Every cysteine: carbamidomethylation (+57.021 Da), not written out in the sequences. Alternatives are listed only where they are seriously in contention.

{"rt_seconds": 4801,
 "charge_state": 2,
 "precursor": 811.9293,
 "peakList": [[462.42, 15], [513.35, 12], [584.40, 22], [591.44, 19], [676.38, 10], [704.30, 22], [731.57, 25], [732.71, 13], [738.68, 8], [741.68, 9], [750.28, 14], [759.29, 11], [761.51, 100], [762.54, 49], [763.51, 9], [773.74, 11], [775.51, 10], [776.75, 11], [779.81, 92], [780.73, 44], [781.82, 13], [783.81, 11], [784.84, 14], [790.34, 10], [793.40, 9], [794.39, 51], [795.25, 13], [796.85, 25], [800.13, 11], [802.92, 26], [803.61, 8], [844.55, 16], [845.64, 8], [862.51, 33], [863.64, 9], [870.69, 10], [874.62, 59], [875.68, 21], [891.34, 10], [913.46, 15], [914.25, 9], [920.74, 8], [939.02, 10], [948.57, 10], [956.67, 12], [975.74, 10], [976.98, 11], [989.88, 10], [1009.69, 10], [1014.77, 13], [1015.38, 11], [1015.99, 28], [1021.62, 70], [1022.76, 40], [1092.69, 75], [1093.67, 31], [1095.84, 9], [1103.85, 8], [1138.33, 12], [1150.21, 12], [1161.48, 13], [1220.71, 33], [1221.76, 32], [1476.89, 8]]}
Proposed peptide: TN[+0.9840]SVQAFLGLEMLAK, probability 0.70; TNSVQ[+0.9840]AFLGLEMLAK, probability 0.25
Protein match: Synaptojanin-1 (Synj1, Q8CHC4)
Location: 390-404
Organism: Mus musculus
Measured neutral mass: 1621.844 Da
Annotation (first sequence): y(4) (462.42), b(5)-H2O (513.35), b(6)-H2O (584.40), y(5) (591.44), y(7) (761.51), y(7) 13C (762.54), precursor-H2O(2+) (802.92), b(8)-H2O (844.55), b(8)-H2O 13C (845.64), b(8) (862.51), b(8) 13C (863.64), y(8) (874.62), y(8) 13C (875.68), y(9) (1021.62), y(9) 13C (1022.76), y(10) (1092.69), y(10) 13C (1093.67), y(11) (1220.71), b(14) (1476.89)

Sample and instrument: The sample comes from Mus musculus. Conditions of this sample: run type: fraction series; material: brain; extract: whole proteome, in-gel tryptic digest; fraction: 4. The digesting enzyme was trypsin. The instrument was LTQ Orbitrap, and the fragmentation method was CID. Expect fragment mass errors of up to 0.5 m/z.